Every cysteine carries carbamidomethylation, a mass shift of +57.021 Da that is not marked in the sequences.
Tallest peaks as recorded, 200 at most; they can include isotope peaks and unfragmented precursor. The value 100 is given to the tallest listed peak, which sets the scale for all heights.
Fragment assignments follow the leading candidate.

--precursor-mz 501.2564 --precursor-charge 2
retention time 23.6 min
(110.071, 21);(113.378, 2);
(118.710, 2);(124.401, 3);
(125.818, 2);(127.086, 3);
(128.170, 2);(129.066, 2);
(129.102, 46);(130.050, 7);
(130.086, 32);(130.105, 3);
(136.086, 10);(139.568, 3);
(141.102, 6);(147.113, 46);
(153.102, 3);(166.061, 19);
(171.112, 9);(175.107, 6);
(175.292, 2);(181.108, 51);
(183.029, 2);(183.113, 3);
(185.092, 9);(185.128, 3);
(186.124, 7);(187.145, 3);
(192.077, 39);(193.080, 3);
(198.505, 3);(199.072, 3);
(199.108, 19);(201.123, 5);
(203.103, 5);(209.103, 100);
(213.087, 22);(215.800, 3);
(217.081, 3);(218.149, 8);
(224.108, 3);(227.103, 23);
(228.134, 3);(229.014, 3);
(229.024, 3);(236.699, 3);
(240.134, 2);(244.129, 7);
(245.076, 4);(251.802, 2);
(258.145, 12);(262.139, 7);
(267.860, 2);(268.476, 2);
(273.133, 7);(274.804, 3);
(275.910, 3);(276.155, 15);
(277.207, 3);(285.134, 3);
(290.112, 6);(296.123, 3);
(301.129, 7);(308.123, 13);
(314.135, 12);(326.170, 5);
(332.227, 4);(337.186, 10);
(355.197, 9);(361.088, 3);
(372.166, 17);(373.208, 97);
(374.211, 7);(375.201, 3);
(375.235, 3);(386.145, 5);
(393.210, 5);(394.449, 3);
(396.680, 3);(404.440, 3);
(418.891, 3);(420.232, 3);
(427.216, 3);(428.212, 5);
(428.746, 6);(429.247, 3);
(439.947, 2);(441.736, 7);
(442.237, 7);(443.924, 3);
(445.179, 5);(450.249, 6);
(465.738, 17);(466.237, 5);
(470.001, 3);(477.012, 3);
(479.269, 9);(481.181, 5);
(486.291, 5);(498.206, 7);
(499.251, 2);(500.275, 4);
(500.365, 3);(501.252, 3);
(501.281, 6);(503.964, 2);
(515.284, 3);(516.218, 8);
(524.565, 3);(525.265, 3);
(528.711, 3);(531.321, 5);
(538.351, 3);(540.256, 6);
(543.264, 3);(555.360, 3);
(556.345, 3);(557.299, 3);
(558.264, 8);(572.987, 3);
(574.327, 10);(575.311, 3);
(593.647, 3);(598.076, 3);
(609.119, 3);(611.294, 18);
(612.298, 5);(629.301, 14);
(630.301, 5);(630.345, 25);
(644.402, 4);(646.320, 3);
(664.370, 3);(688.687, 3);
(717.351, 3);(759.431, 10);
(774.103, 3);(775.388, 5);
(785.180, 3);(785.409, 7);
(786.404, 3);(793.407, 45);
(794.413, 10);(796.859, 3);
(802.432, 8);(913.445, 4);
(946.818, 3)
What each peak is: 110.071 = immonium H | 129.102 = y1-H2O | 130.086 = y1-NH3 | 130.105 = y1-H2O iso1 | 147.113 = y1 | 181.108 = a2 | 183.113 = internal SL-H2O | 199.108 = internal PQ(deam)-CO | 201.123 = internal SL | 209.103 = b2 | 227.103 = internal PQ(deam) | 258.145 = y2-H2O | 273.133 = internal HY-CO | 276.155 = y2 | 290.112 = internal YGS-H2O | 301.129 = internal HY | 308.123 = internal YGS | 355.197 = y3-H2O | 372.166 = b3 | 373.208 = y3 | 374.211 = y3 iso1 | 427.216 = internal SLPQ(deam) | 445.179 = internal HYGS | 465.738 = y8++ | 466.237 = y8++ iso1 | 486.291 = y4 | 498.206 = b5-H2O | 501.252 = precursor++ | 516.218 = b5 | 611.294 = b6-H2O | 612.298 = b6-H2O iso1 | 629.301 = b6 | 630.301 = b6 iso1 | 630.345 = y6 | 793.407 = y7 | 794.413 = y7 iso1 | 913.445 = y8-NH3
Likeliest peptide: AHYGSLPQ(deam)K (99%)
PTMs: deamidation on Q8
Molecular formula: C45H68N12O14
Calculated mass: 1000.4978 Da
Matched intensity: 58%
Cleavages seen: 7 of 8
Organism: Homo sapiens
Order not fixed by the main ion series: G4-S5

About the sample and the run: This sample is of Homo sapiens origin. Fragmentation: HCD.